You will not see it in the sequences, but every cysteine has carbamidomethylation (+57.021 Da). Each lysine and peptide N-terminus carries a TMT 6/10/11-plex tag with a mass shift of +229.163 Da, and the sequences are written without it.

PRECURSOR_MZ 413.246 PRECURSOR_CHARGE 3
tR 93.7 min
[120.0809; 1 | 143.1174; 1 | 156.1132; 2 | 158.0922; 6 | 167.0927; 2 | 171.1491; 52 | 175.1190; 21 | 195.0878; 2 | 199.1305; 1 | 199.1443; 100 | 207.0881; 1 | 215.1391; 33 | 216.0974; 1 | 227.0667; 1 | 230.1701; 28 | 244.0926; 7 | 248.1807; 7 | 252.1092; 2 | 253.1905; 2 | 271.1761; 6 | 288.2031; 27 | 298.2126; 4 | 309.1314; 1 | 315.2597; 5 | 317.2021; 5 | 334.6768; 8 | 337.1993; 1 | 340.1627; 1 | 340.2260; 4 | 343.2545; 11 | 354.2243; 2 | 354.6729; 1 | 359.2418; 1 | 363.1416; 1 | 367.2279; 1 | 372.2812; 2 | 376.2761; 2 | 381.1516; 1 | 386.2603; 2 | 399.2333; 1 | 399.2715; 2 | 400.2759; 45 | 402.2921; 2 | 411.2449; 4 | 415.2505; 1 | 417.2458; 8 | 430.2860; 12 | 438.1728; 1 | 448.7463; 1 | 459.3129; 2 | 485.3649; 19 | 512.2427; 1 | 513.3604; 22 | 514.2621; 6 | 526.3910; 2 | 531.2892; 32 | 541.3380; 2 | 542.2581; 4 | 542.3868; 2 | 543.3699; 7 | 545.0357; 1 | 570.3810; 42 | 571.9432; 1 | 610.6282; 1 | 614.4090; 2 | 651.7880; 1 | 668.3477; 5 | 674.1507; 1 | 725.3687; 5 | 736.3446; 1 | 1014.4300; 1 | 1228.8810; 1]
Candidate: LGLGHNQ(deam)IR
Probability correct: 99%
Next best: none in contention
Modifications: deamidation on Q7
Chemical formula: C51[13C]4H93N16[15N]O15
Calculated monoisotopic mass: 1236.7142 Da
Bonds covered: 8 of 8
Protein match: Biglycan (BGN, P21810)
Protein positions: 258-266
Assignments:
mz,ion
158.0922,y1-NH3
167.0927,internal GH-CO
175.1190,y1
195.0878,internal GH
216.0974,internal NQ(deam)-CO
230.1701,intact tag
244.0926,internal NQ(deam)
252.1092,internal HN
271.1761,y2-NH3
288.2031,y2
309.1314,internal GHN
315.2597,a1
334.6768,y5++
343.2545,b1
354.2243,b5++
354.6729,y6-NH3++
372.2812,a2
381.1516,internal HNQ(deam)
399.2333,y3-H2O
400.2759,b2
411.2449,b6++
417.2458,y3
438.1728,internal GHNQ(deam)
485.3649,a3
513.3604,b3
514.2621,y4-NH3
531.2892,y4
542.3868,a4
570.3810,b4
668.3477,y5
725.3687,y6

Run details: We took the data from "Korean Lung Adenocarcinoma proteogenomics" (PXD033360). Source organism: Homo sapiens. The sample: material: lung tissue; clinical group: never-smoker lung adenocarcinoma without EGFR or ALK alteration; extract: tryptic peptides, high-pH reversed-phase fraction, global proteome; fraction: 3. The protease here was trypsin. Instrument: Q Exactive (fragmentation by HCD).